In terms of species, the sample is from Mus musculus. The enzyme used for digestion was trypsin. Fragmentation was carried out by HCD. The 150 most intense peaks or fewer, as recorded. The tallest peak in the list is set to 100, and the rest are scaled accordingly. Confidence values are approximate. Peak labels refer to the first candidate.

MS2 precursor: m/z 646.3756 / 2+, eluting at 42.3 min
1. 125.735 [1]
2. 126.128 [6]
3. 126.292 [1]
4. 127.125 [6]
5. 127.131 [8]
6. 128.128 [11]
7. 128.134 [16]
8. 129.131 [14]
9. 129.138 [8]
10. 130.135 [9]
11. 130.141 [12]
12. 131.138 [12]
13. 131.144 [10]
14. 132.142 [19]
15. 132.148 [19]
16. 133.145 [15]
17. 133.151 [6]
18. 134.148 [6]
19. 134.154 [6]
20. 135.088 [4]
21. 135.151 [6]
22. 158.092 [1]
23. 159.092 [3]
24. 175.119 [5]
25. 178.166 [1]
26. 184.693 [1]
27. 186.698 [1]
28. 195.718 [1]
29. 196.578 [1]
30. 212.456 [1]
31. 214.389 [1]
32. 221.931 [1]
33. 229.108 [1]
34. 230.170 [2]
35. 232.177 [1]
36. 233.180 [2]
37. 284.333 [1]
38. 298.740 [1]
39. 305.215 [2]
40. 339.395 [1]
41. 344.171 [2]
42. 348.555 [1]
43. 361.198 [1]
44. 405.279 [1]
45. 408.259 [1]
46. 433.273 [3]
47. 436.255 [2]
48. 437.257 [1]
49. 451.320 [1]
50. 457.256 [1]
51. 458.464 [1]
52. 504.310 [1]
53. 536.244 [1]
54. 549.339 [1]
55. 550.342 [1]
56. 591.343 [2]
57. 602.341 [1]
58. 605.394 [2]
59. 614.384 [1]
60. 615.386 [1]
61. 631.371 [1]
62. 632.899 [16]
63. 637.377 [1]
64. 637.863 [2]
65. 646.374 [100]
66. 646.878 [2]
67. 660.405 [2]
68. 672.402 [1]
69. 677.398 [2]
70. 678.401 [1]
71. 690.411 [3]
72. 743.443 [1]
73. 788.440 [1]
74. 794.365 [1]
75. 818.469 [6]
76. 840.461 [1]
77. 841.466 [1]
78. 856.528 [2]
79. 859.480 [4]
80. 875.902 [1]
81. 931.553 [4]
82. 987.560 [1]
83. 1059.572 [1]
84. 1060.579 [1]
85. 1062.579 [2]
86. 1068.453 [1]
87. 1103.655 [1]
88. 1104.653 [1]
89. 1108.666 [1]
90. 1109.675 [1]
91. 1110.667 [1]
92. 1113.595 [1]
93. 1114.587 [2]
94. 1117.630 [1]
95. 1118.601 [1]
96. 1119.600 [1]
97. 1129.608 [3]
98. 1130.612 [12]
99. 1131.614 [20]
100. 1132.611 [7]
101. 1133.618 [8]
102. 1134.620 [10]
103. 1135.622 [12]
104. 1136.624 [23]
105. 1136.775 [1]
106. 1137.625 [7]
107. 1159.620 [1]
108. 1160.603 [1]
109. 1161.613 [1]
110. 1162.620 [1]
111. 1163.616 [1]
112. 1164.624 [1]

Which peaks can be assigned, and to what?
tag reporter = 126.128, tag reporter = 127.125, tag reporter = 127.131, tag reporter = 128.128, tag reporter = 128.134, tag reporter = 129.131, tag reporter = 129.138, tag reporter = 130.135, tag reporter = 130.141, tag reporter = 131.138, tag reporter = 131.144, tag reporter = 132.142, tag reporter = 132.148, tag reporter = 133.145, tag reporter = 133.151, tag reporter = 134.148, tag reporter = 134.154, tag reporter = 135.151, y(1)-NH3 = 158.092, Imm-W = 159.092, y(1) = 175.119, tag ion = 305.215, y(2)-NH3 = 344.171, y(2) = 361.198, a(1) = 405.279, b(1) = 433.273, y(3)-NH3 = 457.256, b(2) = 504.310, b(3) = 591.343, y(4) = 602.341, parent-NH3^2 = 637.863, parent^2 = 646.374, parent^2 13C = 646.878, b(4)-H2O = 672.402, b(4) = 690.411, y(6) = 788.440, b(5) = 818.469, y(7)-H2O = 841.466, y(7) = 859.480, b(6) = 931.553, b(7) = 1117.630

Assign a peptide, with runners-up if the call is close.
[TMTpro]-QASVQLWR
Certainty: 0.99

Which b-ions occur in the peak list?
b1, b2, b3, b4, b5, b6 and b7.